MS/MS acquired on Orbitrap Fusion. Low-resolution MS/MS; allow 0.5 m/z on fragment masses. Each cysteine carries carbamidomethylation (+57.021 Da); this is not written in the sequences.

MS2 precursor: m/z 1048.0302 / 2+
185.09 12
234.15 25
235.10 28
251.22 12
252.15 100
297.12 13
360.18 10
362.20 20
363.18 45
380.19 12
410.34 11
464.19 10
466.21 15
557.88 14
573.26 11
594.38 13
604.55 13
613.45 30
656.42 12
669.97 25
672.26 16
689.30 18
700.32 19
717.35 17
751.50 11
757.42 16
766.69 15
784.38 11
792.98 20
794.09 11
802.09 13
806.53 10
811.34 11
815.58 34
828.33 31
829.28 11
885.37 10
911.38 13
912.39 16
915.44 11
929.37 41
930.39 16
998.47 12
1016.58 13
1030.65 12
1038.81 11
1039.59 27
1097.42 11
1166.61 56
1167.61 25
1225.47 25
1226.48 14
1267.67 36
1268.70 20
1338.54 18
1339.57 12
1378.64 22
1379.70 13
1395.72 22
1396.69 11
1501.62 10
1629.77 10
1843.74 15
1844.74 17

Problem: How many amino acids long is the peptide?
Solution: 18 residues.

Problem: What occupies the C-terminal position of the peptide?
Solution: Lysine [K].

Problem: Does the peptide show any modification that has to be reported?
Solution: Yes; a heavy SILAC label on K18.

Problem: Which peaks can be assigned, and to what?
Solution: 234.15 -> y2-H2O | 235.10 -> y2-NH3 | 252.15 -> y2 | 362.20 -> y3-H2O | 363.18 -> y3-NH3 | 380.19 -> y3 | 466.21 -> b4 | 594.38 -> y5 | 613.45 -> b11(2+) | 669.97 -> b12(2+) | 672.26 -> a6 | 700.32 -> b6 | 751.50 -> b13(2+) | 757.42 -> y6 | 806.53 -> y14-H2O(2+) | 811.34 -> b7-NH3 | 815.58 -> y14(2+) | 828.33 -> b7 | 829.28 -> b7 M+1 | 911.38 -> b8-H2O | 912.39 -> b8-NH3 | 929.37 -> b8 | 930.39 -> b8 M+1 | 998.47 -> y8 | 1038.81 -> prec-H2O(2+) | 1097.42 -> b10 | 1166.61 -> y10 | 1167.61 -> y10 M+1 | 1225.47 -> b11 | 1226.48 -> b11 M+1 | 1267.67 -> y11 | 1268.70 -> y11 M+1 | 1338.54 -> b12 | 1339.57 -> b12 M+1 | 1395.72 -> y12 | 1396.69 -> y12 M+1 | 1501.62 -> b13 | 1629.77 -> y14 | 1843.74 -> b16 | 1844.74 -> b16 M+1

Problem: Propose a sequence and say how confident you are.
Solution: YGMNPHQTPAQLYTLQPK[Label:13C(6)15N(2)]
Posterior probability: 0.99

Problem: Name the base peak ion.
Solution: At m/z 252.15: y2, corresponding to the last 2 residues (PK), charge 1+.

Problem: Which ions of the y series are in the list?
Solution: y2, y3, y5, y6, y8, y10, y11, y12 and y14.

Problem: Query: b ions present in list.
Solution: b4, b6, b7, b8, b10, b11, b12, b13 and b16.